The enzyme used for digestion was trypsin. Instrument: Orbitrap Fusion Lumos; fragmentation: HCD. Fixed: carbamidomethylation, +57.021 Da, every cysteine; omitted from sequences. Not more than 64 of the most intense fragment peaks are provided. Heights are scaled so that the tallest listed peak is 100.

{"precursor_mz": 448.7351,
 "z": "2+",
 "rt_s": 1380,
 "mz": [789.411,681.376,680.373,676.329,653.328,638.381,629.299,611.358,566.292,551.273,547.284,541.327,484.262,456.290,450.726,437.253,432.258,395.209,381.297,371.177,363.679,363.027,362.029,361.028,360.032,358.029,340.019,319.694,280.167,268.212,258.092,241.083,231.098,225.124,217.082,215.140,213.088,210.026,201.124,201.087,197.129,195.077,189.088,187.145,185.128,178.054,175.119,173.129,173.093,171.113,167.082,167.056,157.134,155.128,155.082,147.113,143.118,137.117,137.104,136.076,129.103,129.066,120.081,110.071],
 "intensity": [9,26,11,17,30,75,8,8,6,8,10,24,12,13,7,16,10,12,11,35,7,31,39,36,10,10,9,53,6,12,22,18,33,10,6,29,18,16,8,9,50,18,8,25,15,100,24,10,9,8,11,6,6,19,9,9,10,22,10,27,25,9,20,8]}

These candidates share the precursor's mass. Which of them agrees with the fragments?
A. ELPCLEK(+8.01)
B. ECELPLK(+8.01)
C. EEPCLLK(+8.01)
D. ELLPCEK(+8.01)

C, which is EEPCLLK(+8.01). Number of matched b and y ions: 1 for A, 2 for B, 6 for C and 1 for D.

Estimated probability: 0.99
Ion assignments: 638.38 y5; 319.69 y5++; 371.18 internal PCL; 231.10 a2; 541.33 y4; 137.12 y1-H2O; 155.13 y1; 241.08 b2-H2O; 268.21 y2; 484.26 internal PCLL; 381.30 y3